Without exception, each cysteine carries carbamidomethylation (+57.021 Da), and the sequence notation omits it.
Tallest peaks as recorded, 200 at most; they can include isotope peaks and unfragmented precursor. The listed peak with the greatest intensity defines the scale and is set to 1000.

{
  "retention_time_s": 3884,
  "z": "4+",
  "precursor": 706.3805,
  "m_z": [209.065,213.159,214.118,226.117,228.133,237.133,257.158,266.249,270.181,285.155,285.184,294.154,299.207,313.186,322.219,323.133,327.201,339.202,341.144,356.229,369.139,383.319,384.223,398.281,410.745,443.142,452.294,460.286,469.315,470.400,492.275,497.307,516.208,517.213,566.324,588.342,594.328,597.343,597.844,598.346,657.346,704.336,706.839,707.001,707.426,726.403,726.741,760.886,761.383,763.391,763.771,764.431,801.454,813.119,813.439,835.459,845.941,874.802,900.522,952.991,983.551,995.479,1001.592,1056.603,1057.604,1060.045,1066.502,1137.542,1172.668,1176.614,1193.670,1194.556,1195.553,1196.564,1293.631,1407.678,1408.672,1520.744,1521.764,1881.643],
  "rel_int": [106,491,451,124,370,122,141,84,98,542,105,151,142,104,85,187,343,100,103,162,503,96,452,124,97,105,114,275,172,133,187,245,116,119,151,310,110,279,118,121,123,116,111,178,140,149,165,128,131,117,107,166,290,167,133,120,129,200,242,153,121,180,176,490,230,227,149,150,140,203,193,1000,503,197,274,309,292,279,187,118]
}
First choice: EAADFLGPRPVPEHLHGVVNVQSVVR
P(correct): 90%
Other contenders: -
Modified residues: none | Formula: C126H200N38O36 | Monoisotopic mass: 2821.4987 Da | Precursor mass error: -2.1 ppm | Bonds covered: 9 of 25 | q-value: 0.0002 | Source protein: YhdP central domain-containing protein (NITMOv2_3250, A0A0K2GFA7) | Position in protein: 250-275 | Residues whose order the peaks leave open: E1-A2, A3-F5, L6-V11, P12-L15, G17-V18, N20-V21, S23-R26
Peak annotations: b4-18 369.139, y10 1056.603, y5 588.342, y7 801.454, y11^2+ 597.343, y4 460.286, y8 900.522, y10 13C 1057.604, b20-17^2+ 1060.045, y24^3+ 874.802, y11 1193.670, y3-17 356.229, b18-18^2+ 952.991, int(HGV) 294.154, y2-17 257.158, y11^2+ 13C2 598.346, y15^2+ 835.459, y11^2+ 13C 597.844, b5-18 516.208, y21^3+ 763.771, int(VVN) 313.186
Apparently also in the isolation window: IVGGVAVINVGAATETEMKEK, 3+, precursor 706.05. Ions: b2 213.159, b3 270.181, b4 327.201, b6 497.307, y9 1066.502, y10 1137.542, y11 1194.556, y12 1293.631, y13 1407.678

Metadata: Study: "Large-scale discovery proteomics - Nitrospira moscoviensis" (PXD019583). The sample under study is from Nitrospira moscoviensis. Sample details: run type: fraction series; strain: M-1; genome: NZ_CP011801.1; material: cells; medium: NOB mineral salts medium with nitrite; setting: membrane bioreactor, steady state; extract: soluble protein fraction, high pH reversed-phase fractionated; fraction: high pH fraction 7. Peptides were generated by digestion with trypsin. The instrument was Q Exactive.